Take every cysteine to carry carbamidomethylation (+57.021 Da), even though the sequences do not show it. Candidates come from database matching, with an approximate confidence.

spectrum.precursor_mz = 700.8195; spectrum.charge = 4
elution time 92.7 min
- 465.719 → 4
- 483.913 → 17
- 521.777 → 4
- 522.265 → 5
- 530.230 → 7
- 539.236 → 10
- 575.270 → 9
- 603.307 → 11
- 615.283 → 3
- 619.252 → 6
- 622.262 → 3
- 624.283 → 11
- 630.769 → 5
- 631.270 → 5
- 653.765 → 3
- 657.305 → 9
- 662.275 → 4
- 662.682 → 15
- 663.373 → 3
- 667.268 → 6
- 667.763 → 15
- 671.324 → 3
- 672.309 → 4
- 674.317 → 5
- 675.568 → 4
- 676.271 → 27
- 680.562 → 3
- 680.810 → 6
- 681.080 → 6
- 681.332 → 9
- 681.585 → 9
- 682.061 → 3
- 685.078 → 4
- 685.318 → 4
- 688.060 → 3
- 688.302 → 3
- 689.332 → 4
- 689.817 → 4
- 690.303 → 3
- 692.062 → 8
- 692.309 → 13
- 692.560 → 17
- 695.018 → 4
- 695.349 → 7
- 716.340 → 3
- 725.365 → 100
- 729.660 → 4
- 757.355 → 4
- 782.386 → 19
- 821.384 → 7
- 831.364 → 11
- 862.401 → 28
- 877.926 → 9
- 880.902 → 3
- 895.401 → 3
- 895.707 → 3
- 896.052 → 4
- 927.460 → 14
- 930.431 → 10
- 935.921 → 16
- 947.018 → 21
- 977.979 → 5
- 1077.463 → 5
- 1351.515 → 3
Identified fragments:
m/z 521.78: y9(2+)
m/z 603.31: y10(2+) +Y
m/z 725.37: y12(2+) +PF
m/z 483.91: y12(3+)
m/z 782.39: y13(2+) +N
m/z 862.40: y14(2+) +C
m/z 575.27: y14(3+)
m/z 935.92: y15(2+) +M(+15.99)
m/z 624.28: y15(3+)
m/z 657.31: y16(3+) +V
m/z 615.28: b5
m/z 716.34: b6 +T
m/z 831.36: b7 +D
m/z 930.43: b8 +V
m/z 465.72: b8(2+)
m/z 1077.46: b9 +M(+15.99)
m/z 539.24: b9(2+)
m/z 619.25: b10(2+) +C
m/z 676.27: b11(2+) +N
m/z 530.23: b9-H2O(2+)
m/z 667.27: b11-H2O(2+)
m/z 667.76: b11-NH3(2+)
Rank 1: LHNSYTDVM(+15.99)CNPFYNPGDRIQSR, 90%
Modifications: oxidation on M9
Molecular formula: C119H178N36O39S2
Bonds covered: 9 of 22
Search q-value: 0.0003
Protein match: Trafficking protein particle complex subunit 2-like protein (Trappc2l, Q9JME7)
Residues: 103-125
Taxon: Mus musculus

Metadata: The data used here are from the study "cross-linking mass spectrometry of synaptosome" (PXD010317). The sample derives from Mus musculus. Enzyme: trypsin. Run on LTQ Orbitrap Elite, fragmented with CID.